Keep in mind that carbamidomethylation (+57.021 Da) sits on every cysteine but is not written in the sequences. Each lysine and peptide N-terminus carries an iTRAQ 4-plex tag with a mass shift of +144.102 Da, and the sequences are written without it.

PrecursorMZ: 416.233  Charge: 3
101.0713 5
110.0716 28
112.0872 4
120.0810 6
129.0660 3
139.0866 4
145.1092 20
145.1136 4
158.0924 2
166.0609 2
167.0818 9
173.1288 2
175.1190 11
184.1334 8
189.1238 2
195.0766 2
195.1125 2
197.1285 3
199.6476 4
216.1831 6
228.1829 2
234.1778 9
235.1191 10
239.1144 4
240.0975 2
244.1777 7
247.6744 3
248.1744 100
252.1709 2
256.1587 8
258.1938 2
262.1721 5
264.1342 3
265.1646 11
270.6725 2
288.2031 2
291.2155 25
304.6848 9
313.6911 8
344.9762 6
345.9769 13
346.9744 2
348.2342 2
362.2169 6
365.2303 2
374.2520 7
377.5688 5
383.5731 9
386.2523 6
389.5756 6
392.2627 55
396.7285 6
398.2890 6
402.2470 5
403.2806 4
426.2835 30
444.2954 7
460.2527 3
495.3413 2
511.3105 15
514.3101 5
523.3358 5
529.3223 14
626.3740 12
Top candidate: VLS(+79.97)PPHTK, 99%
Mods: phosphorylation on S3; Formula: C48[13C]6H92N13[15N]2O16P; Intensity explained: 52%; Source protein: Ubiquitin-associated protein 1 (Ubap1, Q8BH48); Position in protein: 144-151; Stretches of unproven order: L2-S3
Annotation:
| m/z | ion |
|---|---|
| 110.0716 | imm(H) |
| 145.1092 | tag ion |
| 195.1125 | PP internal |
| 216.1831 | a1 |
| 235.1191 | PH internal |
| 239.1144 | HT internal |
| 244.1777 | b1 |
| 256.1587 | y3-H2O++ |
| 265.1646 | y3++ |
| 291.2155 | y1 |
| 304.6848 | y4-H2O++ |
| 313.6911 | y4++ |
| 362.2169 | y5++ |
| 374.2520 | y2-H2O |
| 383.5731 | precursor-H3PO4+++ |
| 392.2627 | y2 |
| 396.7285 | y6-H3PO4++ |
| 426.2835 | b3-H3PO4 |
| 511.3105 | y3-H2O |
| 523.3358 | b4-H3PO4 |
| 529.3223 | y3 |
| 626.3740 | y4 |

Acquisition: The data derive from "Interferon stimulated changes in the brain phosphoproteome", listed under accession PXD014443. Sample: Mus musculus. Sample conditions: material: primary astrocytes; extract: singly phosphorylated peptides; fraction: 2. The protease used was trypsin. The peptides were measured on Q Exactive.